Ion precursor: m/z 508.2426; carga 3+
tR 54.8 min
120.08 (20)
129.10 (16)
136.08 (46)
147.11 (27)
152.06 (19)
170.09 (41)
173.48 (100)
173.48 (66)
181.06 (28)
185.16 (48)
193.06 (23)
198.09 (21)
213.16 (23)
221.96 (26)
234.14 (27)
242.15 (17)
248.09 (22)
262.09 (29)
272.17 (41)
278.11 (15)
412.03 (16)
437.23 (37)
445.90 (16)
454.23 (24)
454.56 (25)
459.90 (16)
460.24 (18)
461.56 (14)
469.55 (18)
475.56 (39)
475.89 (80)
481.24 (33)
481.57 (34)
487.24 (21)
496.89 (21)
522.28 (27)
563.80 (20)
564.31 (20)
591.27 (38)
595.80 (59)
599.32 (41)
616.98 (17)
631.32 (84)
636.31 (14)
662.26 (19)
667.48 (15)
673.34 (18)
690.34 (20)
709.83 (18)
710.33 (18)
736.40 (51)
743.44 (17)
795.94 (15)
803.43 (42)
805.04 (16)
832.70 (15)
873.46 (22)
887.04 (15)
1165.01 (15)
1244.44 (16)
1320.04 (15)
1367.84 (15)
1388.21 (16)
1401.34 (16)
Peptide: NM[+15.9949]AM[+15.9949]GIHFQNLSK
Confidence in the match: 99%
Modifications: oxidation on M2 and oxidation on M4
Elemental formula: C64H103N19O20S2
Monoisotopic mass: 1521.7068 Da
Precursor mass error: -0.6 ppm
Explained intensity: 28%
Bond coverage: 7 of 12
Measured neutral mass: 1521.706 Da
Annotated peaks:
  147.11 y1
  234.14 y2
  736.40 y6
  873.46 y7
  437.23 y7^2+
  522.28 y9^2+
  595.80 y10^2+
  631.32 y11^2+
  262.09 b2
  129.10 y1-H2O
  563.80 y10-CH4SO^2+
  599.32 y11-CH4SO^2+
  198.09 b2-CH4SO
  120.08 immonium F
  564.31 y10-CH4SO^2+ iso1

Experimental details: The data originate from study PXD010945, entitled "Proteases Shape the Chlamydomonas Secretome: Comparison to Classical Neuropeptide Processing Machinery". The sample derives from Chlamydomonas reinhardtii. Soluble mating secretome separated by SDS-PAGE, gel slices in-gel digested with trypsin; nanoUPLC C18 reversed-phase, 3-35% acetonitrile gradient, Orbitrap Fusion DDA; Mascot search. The sample: material: soluble secretome of mating gametes; extract: SDS-PAGE gel slice, tryptic digest. The sample was digested using trypsin. Instrument and fragmentation method: Orbitrap Fusion, HCD.